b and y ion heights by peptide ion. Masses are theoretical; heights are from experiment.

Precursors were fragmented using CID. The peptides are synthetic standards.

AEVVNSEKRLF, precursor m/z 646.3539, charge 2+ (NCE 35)
201.087 19 b2
279.170 2 y2
300.155 28 b3
390.224 3 y6²⁺
399.224 9 b4
435.271 23 y3
447.246 15 y7²⁺
496.780 44 y8²⁺
507.272 17 b9²⁺
513.267 3 b5
546.314 100 y9²⁺
563.366 64 y4
600.299 3 b6
610.835 9 y10²⁺
692.409 17 y5
729.341 6 b7
779.441 37 y6
893.484 72 y7
992.552 28 y8
1013.537 3 b9
1091.621 7 y9

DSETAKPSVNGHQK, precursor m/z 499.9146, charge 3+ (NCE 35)
203.066 7 b2
275.171 3 y2
292.151 3 y5²⁺
332.109 2 b3
341.685 1 y6²⁺
412.230 2 y3
433.157 12 b4
433.728 13 y8²⁺
458.225 1 b9²⁺
469.252 5 y4
533.294 29 y10²⁺
583.817 100 y11²⁺
612.286 6 b12²⁺
648.339 62 y12²⁺
676.315 2 b13²⁺
691.855 2 y13²⁺
769.395 1 y7
816.373 2 b8
866.448 7 y8
915.442 1 b9

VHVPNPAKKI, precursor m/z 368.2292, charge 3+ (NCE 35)
132.102 2 y1
237.135 29 b2
260.197 7 y2
274.153 3 b5²⁺
278.694 22 y5²⁺
322.679 3 b6²⁺
335.716 64 y6²⁺
336.203 25 b3
358.198 4 b7²⁺
384.242 20 y7²⁺
388.292 5 y3
433.777 100 y8²⁺
459.329 7 y4
486.293 8 b9²⁺
502.306 9 y9²⁺
547.299 8 b5
556.382 9 y5
767.477 2 y7

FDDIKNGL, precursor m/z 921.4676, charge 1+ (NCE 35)
263.103 2 b2
303.166 4 y3
378.130 74 b3
431.261 53 y4
491.214 63 b4
544.345 55 y5
619.309 21 b5
659.372 50 y6
733.352 100 b6
774.399 2 y7
790.373 82 b7

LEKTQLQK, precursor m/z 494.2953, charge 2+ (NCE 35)
147.113 6 y1
243.134 23 b2
275.171 7 y2
357.213 1 b6²⁺
371.229 8 b3
373.232 100 y6²⁺
388.255 12 y3
421.243 2 b7²⁺
437.753 32 y7²⁺
472.277 19 b4
516.314 13 y4
600.335 12 b5
617.362 80 y5
713.419 14 b6
745.457 88 y6
841.478 21 b7
874.499 8 y7

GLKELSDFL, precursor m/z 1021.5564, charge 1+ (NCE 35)
394.197 1 y3
428.250 11 b4
481.229 1 y4
541.334 24 b5
594.313 5 y5
628.366 16 b6
723.356 5 y6
743.393 53 b7
851.451 22 y7
890.462 100 b8

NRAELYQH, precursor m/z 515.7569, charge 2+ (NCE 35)
156.077 28 y1
271.151 3 b2
284.135 3 y2
342.188 1 b3
374.193 2 b6²⁺
438.222 3 b7²⁺
447.199 11 y3
458.735 2 y7²⁺
471.231 16 b4
560.283 8 y4
584.315 22 b5
689.325 2 y5
747.378 28 b6
760.362 3 y6
875.437 100 b7